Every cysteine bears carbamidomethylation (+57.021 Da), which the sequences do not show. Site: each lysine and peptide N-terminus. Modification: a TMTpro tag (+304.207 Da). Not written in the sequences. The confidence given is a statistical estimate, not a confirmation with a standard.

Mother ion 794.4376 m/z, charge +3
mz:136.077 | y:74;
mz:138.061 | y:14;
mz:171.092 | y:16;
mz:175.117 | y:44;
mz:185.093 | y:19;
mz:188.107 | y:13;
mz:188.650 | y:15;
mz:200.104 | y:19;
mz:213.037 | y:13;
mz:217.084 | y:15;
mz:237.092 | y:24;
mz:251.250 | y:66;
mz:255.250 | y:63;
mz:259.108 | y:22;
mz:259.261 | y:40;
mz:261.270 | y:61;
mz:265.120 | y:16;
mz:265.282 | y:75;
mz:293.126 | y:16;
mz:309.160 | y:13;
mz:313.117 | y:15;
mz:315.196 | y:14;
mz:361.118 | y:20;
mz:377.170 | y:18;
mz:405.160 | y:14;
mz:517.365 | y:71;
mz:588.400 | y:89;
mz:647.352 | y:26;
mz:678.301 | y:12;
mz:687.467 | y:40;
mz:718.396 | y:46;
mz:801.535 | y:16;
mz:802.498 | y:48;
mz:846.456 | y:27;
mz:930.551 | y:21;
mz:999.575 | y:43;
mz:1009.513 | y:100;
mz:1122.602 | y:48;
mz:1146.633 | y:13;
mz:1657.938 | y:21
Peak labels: y1 at 175.117, y5 at 647.352, y6 at 718.396, y7 at 846.456, y8 at 1009.513, y9 at 1122.602, b2 at 517.365, b3 at 588.400, b4 at 687.467, b5 at 802.498, b6 at 930.551, b8 at 1146.633, b7-H2O at 999.575, internal QA at 200.104, immonium Y at 136.077
Sequence: VIAVDQSEILYQAMDIIR
How sure: 99%
Mods: only the fixed ones; Formula: C100[13C]7H178N24[15N]2O32S; Theoretical neutral mass: 2380.2997 Da; Precursor error: -3.7 ppm; Explained intensity: 53%; Bond coverage: 12 of 17; Observed mass: 2380.291 Da; Order not shown by the fragments: V1-I2, S7-E8, M14-I17

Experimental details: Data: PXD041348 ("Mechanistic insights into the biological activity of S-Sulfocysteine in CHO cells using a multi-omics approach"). The sample was obtained from Cricetulus griseus. Sample conditions: run type: fraction series; strain: CHO-K1 GS; material: cells; extract: tryptic peptides, high pH reversed-phase fraction; fraction: fraction 3. Digested with trypsin. Acquisition instrument: timsTOF Pro.